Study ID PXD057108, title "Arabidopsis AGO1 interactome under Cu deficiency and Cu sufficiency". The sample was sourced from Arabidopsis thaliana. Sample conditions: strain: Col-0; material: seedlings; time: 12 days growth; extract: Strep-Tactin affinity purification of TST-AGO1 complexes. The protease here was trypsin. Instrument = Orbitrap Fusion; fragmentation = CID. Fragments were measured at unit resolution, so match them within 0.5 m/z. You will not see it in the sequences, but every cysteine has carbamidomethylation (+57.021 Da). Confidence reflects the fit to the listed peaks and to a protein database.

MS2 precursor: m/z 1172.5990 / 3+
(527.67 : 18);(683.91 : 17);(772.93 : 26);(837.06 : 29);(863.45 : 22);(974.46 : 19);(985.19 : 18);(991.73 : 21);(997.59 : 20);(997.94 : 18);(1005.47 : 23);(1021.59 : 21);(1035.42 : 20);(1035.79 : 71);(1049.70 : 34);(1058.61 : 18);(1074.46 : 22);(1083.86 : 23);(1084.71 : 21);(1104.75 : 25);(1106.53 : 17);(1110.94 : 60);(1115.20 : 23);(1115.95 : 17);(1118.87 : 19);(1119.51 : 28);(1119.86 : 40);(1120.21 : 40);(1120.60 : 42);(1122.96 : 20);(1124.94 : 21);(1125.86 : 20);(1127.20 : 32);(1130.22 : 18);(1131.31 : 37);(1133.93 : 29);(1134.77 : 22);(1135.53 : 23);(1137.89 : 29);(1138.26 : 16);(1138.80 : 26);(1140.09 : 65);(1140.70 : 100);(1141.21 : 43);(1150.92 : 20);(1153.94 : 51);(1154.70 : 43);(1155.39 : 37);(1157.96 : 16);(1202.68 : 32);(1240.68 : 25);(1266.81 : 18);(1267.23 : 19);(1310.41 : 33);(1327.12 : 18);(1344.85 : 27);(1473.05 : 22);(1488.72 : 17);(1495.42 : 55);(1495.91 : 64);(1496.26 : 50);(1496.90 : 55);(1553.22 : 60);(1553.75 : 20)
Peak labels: y(8) (974.46); y(12) (1344.85); y(14)++ +TV (772.93); y(15)++ +K (837.06); y(20)++ (1153.94); y(21)++ +P (1202.68); y(22)++ +Q (1266.81); y(27)++ (1495.42); y(28)++ +D (1553.22); y(28)+++ (1035.79); y(30)+++ +II (1110.94)
Potential peptides:
1. LAIIDPTSGDQPLYNEDKTVAVTVNGEIYNHK with an M+1 precursor	0.85
Modifications: none | Elemental formula: C155H244N40O53 | Theoretical neutral mass: 3513.7627 Da | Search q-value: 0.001 | Measured neutral mass: 3514.775 Da (M+1 peak) | Residues whose order the peaks leave open: L1-A2, P6-D10, L13-D17, T19-V20, A21-V24, N25-K32